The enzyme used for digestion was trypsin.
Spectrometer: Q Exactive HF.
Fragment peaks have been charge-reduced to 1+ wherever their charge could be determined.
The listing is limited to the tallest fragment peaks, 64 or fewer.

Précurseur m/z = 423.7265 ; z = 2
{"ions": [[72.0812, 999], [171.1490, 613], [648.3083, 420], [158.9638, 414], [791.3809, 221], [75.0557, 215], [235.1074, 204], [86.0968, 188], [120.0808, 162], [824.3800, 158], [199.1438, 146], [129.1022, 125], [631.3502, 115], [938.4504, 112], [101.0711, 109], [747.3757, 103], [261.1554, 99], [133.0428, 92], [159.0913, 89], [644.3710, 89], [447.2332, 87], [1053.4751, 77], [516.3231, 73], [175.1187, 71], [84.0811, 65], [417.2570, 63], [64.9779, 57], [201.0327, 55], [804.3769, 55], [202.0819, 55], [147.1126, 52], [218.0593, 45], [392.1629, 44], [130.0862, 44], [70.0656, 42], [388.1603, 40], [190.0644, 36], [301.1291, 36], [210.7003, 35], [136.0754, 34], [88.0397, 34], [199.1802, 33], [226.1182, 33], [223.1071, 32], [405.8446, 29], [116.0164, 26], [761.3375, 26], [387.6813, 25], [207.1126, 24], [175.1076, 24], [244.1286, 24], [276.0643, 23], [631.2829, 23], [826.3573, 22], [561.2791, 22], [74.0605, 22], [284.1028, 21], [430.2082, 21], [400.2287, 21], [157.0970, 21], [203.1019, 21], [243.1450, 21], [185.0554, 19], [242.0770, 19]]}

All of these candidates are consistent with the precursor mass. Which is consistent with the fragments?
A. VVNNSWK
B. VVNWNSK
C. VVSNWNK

C, which is VVSNWNK. Matching the b and y ions to the spectrum gives 4 for A, 4 for B and 7 for C.

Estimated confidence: secure, 99%
Marked peaks:
72.0812: immonium V
171.1490: a2
648.3083: y5
199.1438: b2
129.1022: y1-H2O
747.3757: y6
261.1554: y2
159.0913: immonium W
447.2332: y3
84.0811: immonium K-NH3
202.0819: int(SN)
147.1126: y1
130.0862: y1-NH3
388.1603: int(SNW)
301.1291: int(NW)
244.1286: y2-NH3
631.2829: y5-NH3
561.2791: y4
430.2082: y3-NH3
243.1450: y2-H2O